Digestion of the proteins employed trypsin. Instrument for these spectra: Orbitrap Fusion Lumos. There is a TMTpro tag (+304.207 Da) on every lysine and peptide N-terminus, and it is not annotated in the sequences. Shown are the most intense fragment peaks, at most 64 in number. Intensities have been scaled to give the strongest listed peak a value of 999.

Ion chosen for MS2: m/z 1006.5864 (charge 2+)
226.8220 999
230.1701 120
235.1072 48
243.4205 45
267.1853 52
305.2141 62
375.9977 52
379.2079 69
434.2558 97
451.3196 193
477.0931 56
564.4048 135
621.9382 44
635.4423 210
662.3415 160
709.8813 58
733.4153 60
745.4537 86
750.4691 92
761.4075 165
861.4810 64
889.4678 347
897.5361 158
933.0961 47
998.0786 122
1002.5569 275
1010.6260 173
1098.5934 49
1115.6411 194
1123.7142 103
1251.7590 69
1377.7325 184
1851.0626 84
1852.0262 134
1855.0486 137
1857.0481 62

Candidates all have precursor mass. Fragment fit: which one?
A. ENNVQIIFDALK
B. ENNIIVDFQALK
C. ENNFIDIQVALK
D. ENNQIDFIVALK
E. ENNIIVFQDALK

Answer: A (ENNVQIIFDALK). b and y ion matches: 15 for A, 6 for B, 6 for C, 6 for D and 7 for E.

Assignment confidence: confident, 99%
Annotation:
y1	451.3196
y2	564.4048
y3	635.4423
y4	750.4691
y5	897.5361
y6	1010.6260
y7	1123.7142
y8	1251.7590
b1	434.2558
b3	662.3415
b4	761.4075
b5	889.4678
b6	1002.5569
b7	1115.6411
b9	1377.7325
a4	733.4153
parent-NH3^2	998.0786
whole tag	305.2141